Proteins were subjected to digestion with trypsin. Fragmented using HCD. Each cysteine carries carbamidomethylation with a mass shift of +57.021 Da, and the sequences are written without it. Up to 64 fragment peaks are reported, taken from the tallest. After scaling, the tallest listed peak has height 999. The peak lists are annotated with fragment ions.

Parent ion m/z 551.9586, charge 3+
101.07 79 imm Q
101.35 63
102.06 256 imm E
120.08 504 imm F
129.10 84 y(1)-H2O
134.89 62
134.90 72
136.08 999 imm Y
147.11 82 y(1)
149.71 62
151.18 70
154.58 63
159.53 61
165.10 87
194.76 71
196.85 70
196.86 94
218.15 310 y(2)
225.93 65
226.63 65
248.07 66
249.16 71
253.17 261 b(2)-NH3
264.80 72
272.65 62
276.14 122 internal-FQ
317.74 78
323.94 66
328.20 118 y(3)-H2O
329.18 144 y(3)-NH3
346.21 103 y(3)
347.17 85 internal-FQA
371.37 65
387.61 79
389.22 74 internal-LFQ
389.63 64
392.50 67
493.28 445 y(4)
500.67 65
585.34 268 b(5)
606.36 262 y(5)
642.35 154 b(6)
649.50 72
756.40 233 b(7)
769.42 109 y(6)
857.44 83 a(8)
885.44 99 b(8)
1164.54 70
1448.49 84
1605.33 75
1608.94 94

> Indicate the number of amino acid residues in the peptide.
Peptide length = 14 residues.

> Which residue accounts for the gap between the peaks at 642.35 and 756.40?
The gap amounts to 114.05; the matching residue is asparagine (N) at residue mass 114.04.

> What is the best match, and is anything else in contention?
LRLSDGNEYLFQAK 99%

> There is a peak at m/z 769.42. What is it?
Peak at m/z 769.42, assigned y(6): the last 6 residues (YLFQAK), charge 1+.